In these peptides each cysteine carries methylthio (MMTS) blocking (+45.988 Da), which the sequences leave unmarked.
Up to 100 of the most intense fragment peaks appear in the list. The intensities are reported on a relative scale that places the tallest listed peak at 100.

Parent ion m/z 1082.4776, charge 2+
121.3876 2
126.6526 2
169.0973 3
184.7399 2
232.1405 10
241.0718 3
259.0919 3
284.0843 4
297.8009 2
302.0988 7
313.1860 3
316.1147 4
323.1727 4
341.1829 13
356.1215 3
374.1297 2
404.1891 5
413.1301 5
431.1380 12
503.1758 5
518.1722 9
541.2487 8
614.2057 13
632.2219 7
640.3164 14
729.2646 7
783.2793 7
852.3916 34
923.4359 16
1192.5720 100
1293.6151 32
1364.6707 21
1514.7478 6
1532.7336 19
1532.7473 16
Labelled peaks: 232.1405 (y2 +GR); 404.1891 (y4 +GD); 541.2487 (y5 +H); 640.3164 (y6 +V); 852.3916 (y8 +PD); 923.4359 (y9 +A); 1192.5720 (y12 +PTA); 1293.6151 (y13 +T); 1364.6707 (y14 +A); 1532.7473 (y16 +PA); 259.0919 (b2 +[Acetyl]-SE); 316.1147 (b3 +G); 431.1380 (b4 +D); 518.1722 (b5 +S); 632.2219 (b6 +N); 729.2646 (b7 +P); 1514.7478 (y16-18); 413.1301 (b4-18); 614.2057 (b6-18); 783.2793 (b8-17); 169.0973 (int PA); 302.0988 (int EGD); 341.1829 (int PAAT); 374.1297 (int GDSN)
Sequences that fit:
1) [Acetyl]-SEGDSNPAATPTAAPDVHGDGR (confidence 99%)
Chemical formula: C87H134N28O37 | Monoisotopic mass: 2162.9465 Da | Share of listed intensity explained: 88% | Bonds covered: 15 of 21 | Protein: Platelet-activating factor acetylhydrolase IB subunit alpha1 (PAFAH1B3, A0AAD8CQR0) | Neutral mass: 2162.941 Da | Residues whose order the peaks leave open: S1-E2, P11-A13, P15-D16, G19-D20, G21-R22

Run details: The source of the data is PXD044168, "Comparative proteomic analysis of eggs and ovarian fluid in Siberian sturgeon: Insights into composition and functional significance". The sample was obtained from Acipenser baerii. Comparative proteomic study of eggs and ovarian fluid collected from the same five hormonally stimulated Siberian sturgeon females in the spawning season. The aim was to characterise the protein composition of both materials and identify differentially abundant proteins and their functions. Protein cleavage by trypsin. Recorded on Orbitrap Exploris 480.